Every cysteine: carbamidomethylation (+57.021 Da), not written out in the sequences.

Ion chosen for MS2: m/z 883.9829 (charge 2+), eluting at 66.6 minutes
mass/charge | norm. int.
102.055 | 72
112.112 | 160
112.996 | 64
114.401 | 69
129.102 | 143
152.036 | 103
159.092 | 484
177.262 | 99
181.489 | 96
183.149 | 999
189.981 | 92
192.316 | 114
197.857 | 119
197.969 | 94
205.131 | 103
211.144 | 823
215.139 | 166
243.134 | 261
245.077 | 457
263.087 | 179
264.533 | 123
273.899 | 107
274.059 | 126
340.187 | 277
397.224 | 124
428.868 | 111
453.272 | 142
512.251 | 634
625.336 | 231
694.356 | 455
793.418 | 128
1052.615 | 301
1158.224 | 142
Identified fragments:
263.087 → y2 +ED
211.144 → b2 +[Delta:H(2)C(2)]-AL
397.224 → b3 +W
512.251 → b4 +D
625.336 → b5 +L
1052.615 → b9
245.077 → y2-H2O
694.356 → b6-H2O
793.418 → b7-H2O
183.149 → a2
215.139 → internal-IE-CO
243.134 → internal-IE
340.187 → internal-PIE
453.272 → internal-LPIE
102.055 → Imm-E
159.092 → Imm-W
Suggested sequence: [Delta:H(2)C(2)]-ALWDLSVKLPIEIED
Confidence: tentative, 40%
Next best: none
Measured neutral mass: 1765.951 Da

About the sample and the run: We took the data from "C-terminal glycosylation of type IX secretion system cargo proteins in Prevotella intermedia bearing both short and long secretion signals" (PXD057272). Sample origin: Prevotella intermedia ATCC 25611 = DSM 20706. Sample details: strain: ATCC 25611; medium: brain-heart infusion and tryptic soy broth with hemin, vitamin K and cysteine; time: 24 h growth. The protein sample was treated with trypsin for digestion. Acquisition instrument: Orbitrap Fusion Lumos.